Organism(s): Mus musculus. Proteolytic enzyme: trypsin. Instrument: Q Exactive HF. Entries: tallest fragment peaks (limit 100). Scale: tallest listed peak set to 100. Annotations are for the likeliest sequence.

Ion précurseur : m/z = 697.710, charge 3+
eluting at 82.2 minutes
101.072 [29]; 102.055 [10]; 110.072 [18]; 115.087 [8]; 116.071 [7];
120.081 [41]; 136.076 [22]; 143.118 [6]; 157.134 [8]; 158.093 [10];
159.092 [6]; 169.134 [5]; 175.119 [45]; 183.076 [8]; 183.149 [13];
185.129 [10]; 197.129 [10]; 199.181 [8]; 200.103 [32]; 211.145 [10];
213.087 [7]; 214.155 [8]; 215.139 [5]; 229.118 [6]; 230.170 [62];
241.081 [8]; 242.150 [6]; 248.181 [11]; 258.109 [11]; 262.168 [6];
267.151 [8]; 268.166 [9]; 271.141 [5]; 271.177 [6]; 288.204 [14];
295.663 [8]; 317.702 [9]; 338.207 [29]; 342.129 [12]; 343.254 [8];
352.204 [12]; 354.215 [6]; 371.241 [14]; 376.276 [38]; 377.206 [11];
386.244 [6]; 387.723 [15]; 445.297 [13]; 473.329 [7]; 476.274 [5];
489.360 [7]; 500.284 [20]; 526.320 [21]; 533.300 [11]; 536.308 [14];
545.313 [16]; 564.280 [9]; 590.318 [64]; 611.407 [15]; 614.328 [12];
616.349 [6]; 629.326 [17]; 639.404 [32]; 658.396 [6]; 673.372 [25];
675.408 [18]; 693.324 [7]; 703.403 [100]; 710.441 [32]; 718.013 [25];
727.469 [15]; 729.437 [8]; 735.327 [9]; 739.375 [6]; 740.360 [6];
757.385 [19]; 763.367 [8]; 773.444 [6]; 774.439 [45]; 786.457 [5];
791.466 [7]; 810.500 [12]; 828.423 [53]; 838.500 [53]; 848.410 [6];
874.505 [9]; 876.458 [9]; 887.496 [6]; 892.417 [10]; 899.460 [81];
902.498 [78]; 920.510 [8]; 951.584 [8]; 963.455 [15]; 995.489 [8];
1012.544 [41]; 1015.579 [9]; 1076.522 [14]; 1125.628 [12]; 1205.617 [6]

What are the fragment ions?
175.12 y1 +R | 288.20 y2 +L | 564.28 y4 +EM[Oxidation] | 693.32 y5 +E | 892.42 y7 +AQ | 963.46 y8 +A | 377.21 b1 +[TMT6plex]-M[Oxidation] | 476.27 b2 +V | 533.30 b3 +G | 590.32 b4 +G | 703.40 b5 +I | 774.44 b6 +A | 902.50 b7 +Q | 1015.58 b8 +I | 158.09 y1-NH3 | 271.18 y2-NH3 | 371.24 y3-CH4SO | 500.28 y4-CH4SO | 629.33 y5-CH4SO | 757.39 y6-CH4SO | 828.42 y7-CH4SO | 899.46 y8-CH4SO | 1012.54 y9-CH4SO | 1125.63 y10-CH4SO | 526.32 b4-CH4SO | 639.40 b5-CH4SO | 710.44 b6-CH4SO | 838.50 b7-CH4SO | 951.58 b8-CH4SO | 675.41 a5 | 874.51 a7 | 242.15 GIA internal | 271.14 AAQ internal | 101.07 imm(Q) | 102.06 imm(E) | 230.17 tag ion

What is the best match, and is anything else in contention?
[TMT6plex]-M[Oxidation]VGGIAQIIAAQEEM[Oxidation]LR [99%]

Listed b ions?
b1, b2, b3, b4, b5, b6, b7 and b8.

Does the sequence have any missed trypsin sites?
No missed cleavages.

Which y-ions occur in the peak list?
y1, y2, y4, y5, y7 and y8.